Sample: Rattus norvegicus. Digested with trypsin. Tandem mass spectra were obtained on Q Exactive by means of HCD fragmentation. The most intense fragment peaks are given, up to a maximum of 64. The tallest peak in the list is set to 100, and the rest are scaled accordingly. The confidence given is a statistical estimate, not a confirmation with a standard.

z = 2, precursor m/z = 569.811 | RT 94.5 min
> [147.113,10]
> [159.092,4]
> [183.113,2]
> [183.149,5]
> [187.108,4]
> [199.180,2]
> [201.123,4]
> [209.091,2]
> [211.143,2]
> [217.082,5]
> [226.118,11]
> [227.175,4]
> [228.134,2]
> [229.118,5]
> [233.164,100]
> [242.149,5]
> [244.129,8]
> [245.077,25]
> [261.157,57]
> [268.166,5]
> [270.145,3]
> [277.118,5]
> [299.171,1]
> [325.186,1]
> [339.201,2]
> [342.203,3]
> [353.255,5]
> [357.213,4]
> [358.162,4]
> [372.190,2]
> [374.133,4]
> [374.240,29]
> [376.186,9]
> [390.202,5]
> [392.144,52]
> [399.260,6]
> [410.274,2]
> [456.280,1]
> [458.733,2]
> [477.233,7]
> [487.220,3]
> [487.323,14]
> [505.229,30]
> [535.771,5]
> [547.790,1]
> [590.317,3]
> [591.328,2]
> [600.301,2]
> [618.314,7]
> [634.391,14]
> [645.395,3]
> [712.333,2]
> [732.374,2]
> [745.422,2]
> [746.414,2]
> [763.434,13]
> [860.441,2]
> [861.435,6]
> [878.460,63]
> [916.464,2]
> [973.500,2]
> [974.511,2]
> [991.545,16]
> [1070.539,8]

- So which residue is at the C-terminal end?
  Lysine [K].

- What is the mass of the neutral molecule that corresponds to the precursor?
  1137.607 Da, i.e. (m/z − 1.00728) × 2.

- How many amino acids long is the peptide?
  Peptide length = 9 residues.

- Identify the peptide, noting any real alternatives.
  FLDEFLLNK
How sure: 0.99

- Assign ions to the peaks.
  147.113: y1 +K, 374.240: y3 +LN, 487.323: y4 +L, 634.391: y5 +F, 763.434: y6 +E, 991.545: y8 +LD, 261.157: b2 +FL, 376.186: b3 +D, 505.229: b4 +E, 878.460: b7 +FLL, 244.129: y2-NH3, 357.213: y3-NH3, 745.422: y6-H2O, 746.414: y6-NH3, 861.435: y7-NH3, 487.220: b4-H2O, 233.164: a2, 477.233: a4, 199.180: internal-LL-CO, 201.123: internal-LD-CO, 217.082: internal-DE-CO, 227.175: internal-LL, 228.134: internal-LN, 229.118: internal-LD, 245.077: internal-DE, 277.118: internal-EF, 358.162: internal-LDE, 372.190: internal-EFL-H2O, 374.133: internal-DEF-H2O, 390.202: internal-EFL, 392.144: internal-DEF

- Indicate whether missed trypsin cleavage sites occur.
  No site was missed.

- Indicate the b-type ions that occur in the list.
  b2, b3, b4 and b7.

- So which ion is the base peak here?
  The peak at m/z 233.164 belongs to a2, i.e. the first 2 residues (FL), charge 1+, minus CO.